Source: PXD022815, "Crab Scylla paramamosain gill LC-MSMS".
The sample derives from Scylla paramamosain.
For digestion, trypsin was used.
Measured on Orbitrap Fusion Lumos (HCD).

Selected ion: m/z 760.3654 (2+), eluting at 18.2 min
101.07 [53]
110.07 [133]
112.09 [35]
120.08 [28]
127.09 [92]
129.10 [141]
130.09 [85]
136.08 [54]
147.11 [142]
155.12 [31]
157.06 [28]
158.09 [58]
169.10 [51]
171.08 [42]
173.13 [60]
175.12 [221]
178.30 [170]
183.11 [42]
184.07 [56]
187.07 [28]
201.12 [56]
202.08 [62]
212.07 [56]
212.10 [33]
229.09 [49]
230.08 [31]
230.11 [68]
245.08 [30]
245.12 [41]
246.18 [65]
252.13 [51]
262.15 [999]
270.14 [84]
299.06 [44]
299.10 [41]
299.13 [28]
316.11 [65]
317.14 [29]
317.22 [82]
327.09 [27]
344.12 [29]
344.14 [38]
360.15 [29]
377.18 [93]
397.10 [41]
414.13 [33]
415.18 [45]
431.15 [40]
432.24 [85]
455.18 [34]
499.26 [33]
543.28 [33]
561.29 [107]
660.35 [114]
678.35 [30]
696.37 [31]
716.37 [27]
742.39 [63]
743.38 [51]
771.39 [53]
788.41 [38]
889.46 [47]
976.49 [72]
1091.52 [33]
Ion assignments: 147.11: y1+ +K; 246.18: y2+ +V; 317.22: y3+ +A; 432.24: y4+ +D; 561.29: y5+ +E; 660.35: y6+ +V; 788.41: y7+ +Q; 889.46: y8+ +T; 976.49: y9+ +S; 1091.52: y10+ +D; 201.12: b2+ +LS; 129.10: y1-H2O+; 130.09: y1-NH3+; 543.28: y5-H2O+; 771.39: y7-NH3+; 183.11: b2-H2O+; 173.13: a2+; 299.13: internal STQ-H2O; 316.11: internal EDA; 317.14: internal STQ; 344.12: internal NND; 344.14: internal VED; 415.18: internal VEDA; 431.15: internal SNND; 101.07: Imm-Q
Likeliest peptide: LSNNDSTQVEDAVK (99%)
Mods: none; Calculated mass: 1518.7162 Da; Explained intensity: 34%; Bonds covered: 11 of 13; Source protein: GCS light chain (O3P69_001503, A0AAW0UXV0); Peptide ends: one end was not made by the enzyme